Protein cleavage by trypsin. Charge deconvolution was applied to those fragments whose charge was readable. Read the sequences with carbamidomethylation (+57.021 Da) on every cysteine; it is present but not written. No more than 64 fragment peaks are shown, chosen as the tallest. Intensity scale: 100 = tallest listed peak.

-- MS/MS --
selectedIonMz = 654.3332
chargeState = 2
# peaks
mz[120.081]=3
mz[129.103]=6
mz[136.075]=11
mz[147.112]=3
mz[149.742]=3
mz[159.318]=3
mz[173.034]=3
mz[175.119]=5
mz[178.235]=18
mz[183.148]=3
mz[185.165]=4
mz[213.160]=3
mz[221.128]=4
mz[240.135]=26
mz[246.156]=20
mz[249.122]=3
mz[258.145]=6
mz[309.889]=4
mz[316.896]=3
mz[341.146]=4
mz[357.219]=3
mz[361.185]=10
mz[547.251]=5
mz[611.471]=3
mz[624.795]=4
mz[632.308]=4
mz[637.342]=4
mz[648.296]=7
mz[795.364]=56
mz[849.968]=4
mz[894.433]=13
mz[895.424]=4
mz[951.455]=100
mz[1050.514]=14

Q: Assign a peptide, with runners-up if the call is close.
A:
1) GSLVGVFTADN[Deamidated]AR	high, 99%

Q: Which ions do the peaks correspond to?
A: y9 951.455 | y7 795.364 | b3-H2O 240.135 | y2 246.156 | y10 1050.514 | y8 894.433 | y3 361.185 | y6 648.296 | b3 258.145 | y1 175.119 | y5 547.251 | int. LV-CO 185.165 | int. FT-CO 221.128 | int. FT 249.122 | int. LV 213.160 | imm F 120.081

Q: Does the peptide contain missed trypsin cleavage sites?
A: Zero missed sites.

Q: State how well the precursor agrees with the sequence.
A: The error is +0.1 ppm relative to the theoretical m/z of 654.3331.

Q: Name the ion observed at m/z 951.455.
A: The annotation at m/z 951.455 is y9, which stands for the last 9 residues (GVFTADNAR), charge 1+.

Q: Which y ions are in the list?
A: y1, y2, y3, y5, y6, y7, y8, y9 and y10.